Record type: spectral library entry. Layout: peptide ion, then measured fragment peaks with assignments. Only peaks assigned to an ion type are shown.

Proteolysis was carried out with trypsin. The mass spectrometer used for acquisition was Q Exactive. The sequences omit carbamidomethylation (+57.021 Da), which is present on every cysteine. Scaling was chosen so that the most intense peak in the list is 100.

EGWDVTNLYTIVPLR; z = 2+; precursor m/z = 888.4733
136.076 22 imm Y
159.092 91 imm W
175.119 43 y1
183.113 5 internal VT-H2O
183.150 8 internal PL-CO
185.165 6 internal IV-CO
201.123 7 internal VT
211.144 11 internal PL
213.159 5 internal IV
215.139 8 internal TI
216.098 8 internal TN
302.114 9 internal WD
355.140 13 b3-H2O
359.135 8 internal GWD
368.230 24 y3-NH3
385.258 67 y3
470.168 26 b4-H2O
484.325 32 y4
488.177 7 b4
597.406 7 y5
698.456 20 y6
861.515 57 y7
974.600 14 y8
1088.636 22 y9
1189.698 100 y10
1288.754 11 y11
1403.771 20 y12
Assignment confidence: 99%

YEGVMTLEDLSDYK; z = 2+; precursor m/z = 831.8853
102.056 4 imm E
104.053 8 imm M
129.103 24 y1-H2O
130.086 7 y1-NH3
136.076 100 imm Y
147.113 11 y1
173.129 3 internal LS-CO
183.113 1 internal LS-H2O
187.072 7 internal EG
187.146 12 internal TL-CO
197.128 2 internal TL-H2O
201.123 7 internal LS
215.085 4 internal MT-H2O
215.140 9 internal TL
233.095 3 internal MT
243.134 7 internal LE
265.119 42 a2
268.129 2 internal EGV-H2O
286.142 5 internal EGV
293.114 44 b2
310.177 21 y2
316.150 2 internal DLS
350.135 43 b3
358.162 7 internal LED
421.210 12 a4
425.202 6 y3
449.204 2 b4
459.211 6 internal TLED
494.227 2 y4-H2O
512.238 13 y4
625.315 11 y5
740.345 7 y6
869.387 6 y7
982.467 9 y8
1083.516 17 y9
1214.554 15 y10
1370.658 3 y12
Assignment confidence: 99%

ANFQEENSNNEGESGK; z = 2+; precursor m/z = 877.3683
101.071 5 imm Q
102.056 3 imm E
120.081 86 imm F
129.102 16 y1-H2O
130.087 3 y1-NH3
147.113 13 y1
158.093 7 a2
169.061 12 b2-NH3
184.070 3 internal NS-H2O
186.088 100 b2
186.124 6 y2-H2O
202.082 3 internal NS
204.135 21 y2
229.093 3 internal NN
234.124 5 internal NF-CO
240.097 5 internal QE-H2O
258.107 7 internal QE
262.118 6 internal NF
276.134 36 internal FQ
291.166 49 y3
316.129 5 b3-NH3
333.157 26 b3
405.179 4 internal FQE
420.206 4 y4
444.188 4 b4-NH3
477.231 44 y5
573.227 5 b5-NH3
606.269 23 y6
702.281 6 b6-NH3
720.312 15 y7
834.357 5 y8
921.391 15 y9
1018.405 5 y10-NH3
1035.436 16 y10
1146.476 8 y11-H2O
1147.463 7 y11-NH3
1164.477 9 y11
1275.500 6 y12-H2O
Assignment confidence: 99%

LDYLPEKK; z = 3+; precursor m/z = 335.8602
101.108 2 imm K
129.103 60 y1-H2O
130.087 10 y1-NH3
136.076 100 imm Y
147.113 23 y1
201.124 6 a2
229.119 3 b2
242.150 2 y4-H2O²⁺
257.198 7 y2-H2O
258.181 3 y2-NH3
275.209 32 y2
355.199 13 internal PEK
386.240 9 y3-H2O
404.251 7 y3
468.281 2 internal LPEK
501.304 57 y4
614.389 12 y5
Assignment confidence: 99%